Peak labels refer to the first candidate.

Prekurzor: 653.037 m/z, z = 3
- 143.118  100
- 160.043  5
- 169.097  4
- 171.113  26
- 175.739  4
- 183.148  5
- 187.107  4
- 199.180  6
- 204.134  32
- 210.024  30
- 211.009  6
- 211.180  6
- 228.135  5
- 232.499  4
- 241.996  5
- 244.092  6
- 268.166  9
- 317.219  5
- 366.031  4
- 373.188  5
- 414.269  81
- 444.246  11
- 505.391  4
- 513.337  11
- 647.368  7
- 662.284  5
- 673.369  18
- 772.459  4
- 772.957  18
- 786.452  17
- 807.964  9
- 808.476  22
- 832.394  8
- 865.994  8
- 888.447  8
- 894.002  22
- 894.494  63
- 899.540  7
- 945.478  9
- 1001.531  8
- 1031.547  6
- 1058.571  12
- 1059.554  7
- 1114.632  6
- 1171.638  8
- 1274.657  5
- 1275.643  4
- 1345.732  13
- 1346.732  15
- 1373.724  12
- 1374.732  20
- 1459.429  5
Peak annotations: 204.134 y2 +GK, 317.219 y3 +L, 414.269 y4 +P, 513.337 y5 +V, 673.369 y6 +C(+57.02), 786.452 y7 +L, 899.540 y8 +L, 772.459 y13++, 807.964 y14++ +A, 894.002 y16++ +GD, 171.113 b2 +GL, 228.135 b3 +G, 832.394 b8, 945.478 b9 +L, 1058.571 b10 +L, 1171.638 b11 +L, 187.107 y2-NH3, 143.118 a2, 647.368 parent-NH3+++, 244.092 internal GDA, 268.166 internal PLG, 373.188 internal LC(+57.02)V
Interpretation: GLGDAFDRLLLLC(+57.02)VPLGK
Conf.: 99%
Calculated monoisotopic mass: 1956.0867 Da
Explained intensity: 56%
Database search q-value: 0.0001
Taxon: Trypanosoma cruzi
Precursor neutral mass: 1956.089 Da

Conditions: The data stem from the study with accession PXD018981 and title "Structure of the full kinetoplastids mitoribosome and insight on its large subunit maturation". The study covers Leishmania tarentolae and Trypanosoma cruzi cruzi. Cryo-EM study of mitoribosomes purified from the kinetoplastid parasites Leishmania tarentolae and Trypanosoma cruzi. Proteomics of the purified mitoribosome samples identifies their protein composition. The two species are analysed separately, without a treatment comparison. The proteins underwent trypsin digestion. Instrument | Q Exactive.